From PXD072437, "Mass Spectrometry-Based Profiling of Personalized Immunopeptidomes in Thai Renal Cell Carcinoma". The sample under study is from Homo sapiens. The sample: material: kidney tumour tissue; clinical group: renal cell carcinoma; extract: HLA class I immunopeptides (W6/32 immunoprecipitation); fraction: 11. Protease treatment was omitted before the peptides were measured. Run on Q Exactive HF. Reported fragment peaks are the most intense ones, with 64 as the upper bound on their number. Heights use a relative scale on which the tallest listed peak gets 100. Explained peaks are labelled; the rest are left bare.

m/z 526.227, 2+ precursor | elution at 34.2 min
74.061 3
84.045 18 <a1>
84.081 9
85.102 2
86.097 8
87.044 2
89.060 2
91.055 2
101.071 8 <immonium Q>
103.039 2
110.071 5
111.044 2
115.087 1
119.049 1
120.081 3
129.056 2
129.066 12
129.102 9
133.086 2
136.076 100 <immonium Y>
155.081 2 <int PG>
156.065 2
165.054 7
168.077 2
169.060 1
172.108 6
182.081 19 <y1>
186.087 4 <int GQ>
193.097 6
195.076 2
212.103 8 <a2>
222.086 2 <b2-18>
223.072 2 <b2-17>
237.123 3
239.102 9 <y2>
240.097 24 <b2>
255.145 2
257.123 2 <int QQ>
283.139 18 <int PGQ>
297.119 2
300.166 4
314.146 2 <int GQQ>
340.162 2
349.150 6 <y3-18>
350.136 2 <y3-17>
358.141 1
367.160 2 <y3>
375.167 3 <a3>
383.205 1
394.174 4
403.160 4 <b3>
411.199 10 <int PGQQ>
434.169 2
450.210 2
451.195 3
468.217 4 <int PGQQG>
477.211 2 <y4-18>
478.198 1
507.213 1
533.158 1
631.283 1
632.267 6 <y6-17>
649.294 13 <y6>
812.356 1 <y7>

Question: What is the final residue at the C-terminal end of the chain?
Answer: Tyrosine, i.e. Y.

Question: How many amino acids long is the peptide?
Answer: 9 residues in total.

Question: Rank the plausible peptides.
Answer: {"[Gln->pyro-Glu]-QQYPGQQGY": "firm, 99%"}

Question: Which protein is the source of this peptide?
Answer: Protein SSXT (SS18, Q15532), residues 350 to 358.

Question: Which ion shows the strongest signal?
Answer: Ion: immonium Y. m/z: 136.076. Corresponds to the immonium ion of tyrosine.

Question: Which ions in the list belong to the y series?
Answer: y1, y2, y3, y6 and y7.

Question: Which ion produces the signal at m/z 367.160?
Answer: What appears at m/z 367.160 is y3, namely the last 3 residues (QGY), charge 1+.